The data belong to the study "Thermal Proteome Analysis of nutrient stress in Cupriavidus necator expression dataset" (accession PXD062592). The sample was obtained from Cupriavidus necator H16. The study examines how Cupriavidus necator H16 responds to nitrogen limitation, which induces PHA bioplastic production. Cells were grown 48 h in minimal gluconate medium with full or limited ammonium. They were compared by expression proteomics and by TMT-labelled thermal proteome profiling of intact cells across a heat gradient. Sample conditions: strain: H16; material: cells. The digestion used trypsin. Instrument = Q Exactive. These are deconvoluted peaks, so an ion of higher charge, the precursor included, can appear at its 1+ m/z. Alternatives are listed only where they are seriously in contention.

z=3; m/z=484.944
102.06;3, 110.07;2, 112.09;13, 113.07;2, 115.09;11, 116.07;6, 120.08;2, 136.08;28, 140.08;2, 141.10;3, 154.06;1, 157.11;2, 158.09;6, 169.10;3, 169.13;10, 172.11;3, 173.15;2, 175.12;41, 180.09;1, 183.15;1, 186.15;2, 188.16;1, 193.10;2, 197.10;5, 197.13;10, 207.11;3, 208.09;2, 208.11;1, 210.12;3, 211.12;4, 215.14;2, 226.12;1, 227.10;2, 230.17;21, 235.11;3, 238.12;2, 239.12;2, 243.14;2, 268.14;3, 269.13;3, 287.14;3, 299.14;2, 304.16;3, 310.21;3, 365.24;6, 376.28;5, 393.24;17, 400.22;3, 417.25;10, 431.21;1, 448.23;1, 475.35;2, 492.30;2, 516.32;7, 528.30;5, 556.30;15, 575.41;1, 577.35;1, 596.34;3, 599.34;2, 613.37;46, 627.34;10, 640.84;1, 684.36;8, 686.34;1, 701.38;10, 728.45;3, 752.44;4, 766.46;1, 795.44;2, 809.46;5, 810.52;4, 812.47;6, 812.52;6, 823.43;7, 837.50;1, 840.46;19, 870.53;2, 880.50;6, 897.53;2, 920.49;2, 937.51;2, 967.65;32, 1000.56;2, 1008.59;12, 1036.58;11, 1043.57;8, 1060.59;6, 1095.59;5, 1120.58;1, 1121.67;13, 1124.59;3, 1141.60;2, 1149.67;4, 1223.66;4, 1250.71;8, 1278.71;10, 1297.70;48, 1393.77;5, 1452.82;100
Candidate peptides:
1. [+229.1629]-YYAGRPVIER - 99%
Chemical formula: C64[13C]4H106N17[15N]O17
Source protein: Small ribosomal subunit protein uS8 (rpsH, Q0K633)
Residues: 66-75
Protein's organism: Cupriavidus necator
Precursor neutral mass: 1451.810 Da
Order not shown by the fragments: none
Peaks accounted for: 175.12 y1 | 304.16 y2 | 417.25 y3 | 516.32 y4 | 613.37 y5 | 897.53 y8 | 1060.59 y9 | 393.24 b1 | 556.30 b2 | 627.34 b3 | 684.36 b4 | 840.46 b5 | 937.51 b6 | 1036.58 b7 | 1149.67 b8 | 1278.71 b9 | 157.11 y1-H2O | 158.09 y1-NH3 | 287.14 y2-NH3 | 400.22 y3-NH3 | 596.34 y5-NH3 | 752.44 y6-NH3 | 880.50 y8-NH3 | 1043.57 y9-NH3 | 823.43 b5-NH3 | 920.49 b6-NH3 | 365.24 a1 | 528.30 a2 | 599.34 a3 | 812.47 a5 | 1008.59 a7 | 1121.67 a8 | 1250.71 a9 | 1452.82 parent | 169.13 int PV-CO | 197.13 int PV | 207.11 int YA-CO | 215.14 int IE-CO | 235.11 int YA | 243.14 int IE | 310.21 int PVI | 448.23 int YAGR | 102.06 immonium E | 112.09 immonium R-NH3 | 136.08 immonium Y | 230.17 tag ion